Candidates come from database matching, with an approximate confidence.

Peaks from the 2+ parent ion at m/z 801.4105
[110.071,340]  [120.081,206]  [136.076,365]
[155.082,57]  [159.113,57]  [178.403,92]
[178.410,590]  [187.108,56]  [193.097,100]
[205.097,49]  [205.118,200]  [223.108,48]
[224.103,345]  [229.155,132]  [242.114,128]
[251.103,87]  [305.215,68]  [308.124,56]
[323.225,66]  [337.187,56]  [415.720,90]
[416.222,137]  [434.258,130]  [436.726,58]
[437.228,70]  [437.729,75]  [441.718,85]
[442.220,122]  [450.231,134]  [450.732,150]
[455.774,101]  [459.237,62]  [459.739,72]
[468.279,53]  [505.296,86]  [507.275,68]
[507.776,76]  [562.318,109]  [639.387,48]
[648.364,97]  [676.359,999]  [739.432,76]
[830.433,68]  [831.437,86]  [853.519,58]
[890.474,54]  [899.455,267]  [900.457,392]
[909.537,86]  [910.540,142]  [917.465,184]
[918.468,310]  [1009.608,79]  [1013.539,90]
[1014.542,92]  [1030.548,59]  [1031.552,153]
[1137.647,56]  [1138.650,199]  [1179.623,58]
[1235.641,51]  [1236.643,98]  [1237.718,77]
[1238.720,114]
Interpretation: (tmtpro)-EAGNPGSLFGYSV (prob. 99%)
PTMs: a TMTpro tag on the N-terminus
Chemical formula: C66[13C]7H109N15[15N]2O23
Monoisotopic mass: 1600.8058 Da
Intensity explained: 39%
Backbone bonds with an ion: 8 of 12
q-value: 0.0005
Source protein: Integrin alpha-3 (ITGA3, P26006)
Species: Homo sapiens
Precursor neutral mass: 1600.806 Da
Specificity: one end was not made by the enzyme
Order not fixed by the main ion series: P5-G6, F9-Y11, S12-V13
Marked peaks: 205.12: y2; 434.26: b1; 505.30: b2; 562.32: b3; 676.36: b4; 830.43: b6; 917.47: b7; 1030.55: b8; 187.11: y2-H2O; 899.46: b7-H2O; 648.36: a4; 224.10: internal-PGS-H2O; 242.11: internal-PGS; 308.12: internal-GYS; 120.08: immonium F; 136.08: immonium Y; 305.22: whole tag

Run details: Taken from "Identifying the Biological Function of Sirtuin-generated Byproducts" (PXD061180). Derived from Homo sapiens. Sample details: strain: HCT116; material: cell lysate; extract: soluble fraction after 48-58 °C heat gradient; multiplexed treatments: water control, O-acetyl-ADP-ribose, ADP-ribose, nicotinamide, NAD, AMP (1 mM each). The proteins underwent trypsin digestion. Spectra from Orbitrap Fusion Lumos, fragmentation method HCD.